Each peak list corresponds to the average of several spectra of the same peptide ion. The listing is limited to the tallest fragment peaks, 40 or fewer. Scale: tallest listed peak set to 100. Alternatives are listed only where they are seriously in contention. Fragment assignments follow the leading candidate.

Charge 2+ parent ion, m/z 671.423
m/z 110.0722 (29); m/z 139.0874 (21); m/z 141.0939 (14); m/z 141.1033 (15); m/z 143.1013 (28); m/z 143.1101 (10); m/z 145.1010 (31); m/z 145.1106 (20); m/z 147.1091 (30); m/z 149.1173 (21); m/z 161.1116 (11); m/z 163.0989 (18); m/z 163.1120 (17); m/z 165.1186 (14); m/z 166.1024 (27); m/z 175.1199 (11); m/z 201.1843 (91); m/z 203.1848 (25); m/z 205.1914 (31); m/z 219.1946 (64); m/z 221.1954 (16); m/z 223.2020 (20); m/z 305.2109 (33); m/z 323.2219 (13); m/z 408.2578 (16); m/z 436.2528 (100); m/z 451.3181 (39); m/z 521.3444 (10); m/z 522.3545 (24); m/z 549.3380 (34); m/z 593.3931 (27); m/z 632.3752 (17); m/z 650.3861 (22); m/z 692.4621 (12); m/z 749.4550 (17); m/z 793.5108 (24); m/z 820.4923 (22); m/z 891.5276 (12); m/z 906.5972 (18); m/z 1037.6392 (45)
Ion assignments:
451.32	y1
522.35	y2
593.39	y3
692.46	y4
793.51	y5
906.60	y6
436.25	b1
549.34	b2
650.39	b3
749.46	b4
820.49	b5
891.53	b6
632.38	b3-H2O
408.26	a1
521.34	a2
305.21	tag ion
Call: [+304.2054]-MITVAAK[+304.2054] (0.99)
Chemical formula: C46[13C]14H108N14[15N]2O15S
Backbone bonds with an ion: 6 of 6
Residues whose order the peaks leave open: none

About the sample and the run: The specimen is from Escherichia coli. Peptides were fragmented with HCD.